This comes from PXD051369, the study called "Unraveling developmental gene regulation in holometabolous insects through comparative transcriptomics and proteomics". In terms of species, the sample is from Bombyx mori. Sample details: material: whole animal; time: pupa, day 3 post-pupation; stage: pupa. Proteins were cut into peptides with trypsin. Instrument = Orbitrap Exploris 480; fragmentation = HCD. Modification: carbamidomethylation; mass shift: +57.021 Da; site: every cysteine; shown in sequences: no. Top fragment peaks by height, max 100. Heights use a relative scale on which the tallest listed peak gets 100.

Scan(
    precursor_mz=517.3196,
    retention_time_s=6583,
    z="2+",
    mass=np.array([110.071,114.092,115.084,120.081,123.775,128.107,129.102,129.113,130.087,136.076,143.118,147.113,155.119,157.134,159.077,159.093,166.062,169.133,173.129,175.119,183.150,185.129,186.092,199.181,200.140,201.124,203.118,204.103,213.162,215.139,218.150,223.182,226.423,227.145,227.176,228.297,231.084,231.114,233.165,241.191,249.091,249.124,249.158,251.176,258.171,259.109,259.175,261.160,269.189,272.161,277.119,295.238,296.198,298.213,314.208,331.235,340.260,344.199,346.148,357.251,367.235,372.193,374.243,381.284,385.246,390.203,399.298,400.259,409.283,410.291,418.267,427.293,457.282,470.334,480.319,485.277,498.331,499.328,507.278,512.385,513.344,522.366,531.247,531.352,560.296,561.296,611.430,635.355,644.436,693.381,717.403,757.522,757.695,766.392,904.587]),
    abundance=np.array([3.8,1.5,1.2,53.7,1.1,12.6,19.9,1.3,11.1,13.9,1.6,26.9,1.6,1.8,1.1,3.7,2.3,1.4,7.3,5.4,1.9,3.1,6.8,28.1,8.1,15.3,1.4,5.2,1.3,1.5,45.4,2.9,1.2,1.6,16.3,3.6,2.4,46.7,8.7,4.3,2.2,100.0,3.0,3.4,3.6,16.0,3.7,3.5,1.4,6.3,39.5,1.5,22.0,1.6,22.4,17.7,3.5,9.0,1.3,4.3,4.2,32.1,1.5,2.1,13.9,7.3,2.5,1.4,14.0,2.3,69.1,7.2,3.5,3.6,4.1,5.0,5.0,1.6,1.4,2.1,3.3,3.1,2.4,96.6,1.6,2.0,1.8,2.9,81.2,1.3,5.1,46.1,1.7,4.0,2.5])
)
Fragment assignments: 249.124 -> a_2+; 531.352 -> y_5+; 644.436 -> y_6+; 418.267 -> y_4+; 120.081 -> imm. F; 757.522 -> y_7+; 218.150 -> y_2+; 277.119 -> b_2+; 372.193 -> b_3-H2O+; 199.181 -> int LL-CO; 147.113 -> y_1+; 314.208 -> y_3-NH3+; 129.102 -> y_1-H2O+; 331.235 -> y_3+; 227.176 -> int LL; 259.109 -> b_2-H2O+; 201.124 -> y_2-NH3+; 385.246 -> int LSLA; 130.087 -> y_1-NH3+; 233.165 -> int FL-CO; 200.140 -> y_2-H2O+; 390.203 -> b_3+; 427.293 -> int LLLS; 272.161 -> int SLA; 485.277 -> b_4-H2O+; 340.260 -> int LLL; 261.160 -> int FL; 513.344 -> y_5-H2O+; 185.129 -> int LA; 904.587 -> y_8+; 157.134 -> int LA-CO; 374.243 -> int FLL; 400.259 -> y_4-H2O+
Putative IDs: {"EFLLLSLAK": "99%"}
Modified residues: none | Formula: C50H84N10O13 | Intensity explained: 75% | Bonds covered: 8 of 8 | Measured neutral mass: 1032.625 Da | Stretches of unproven order: none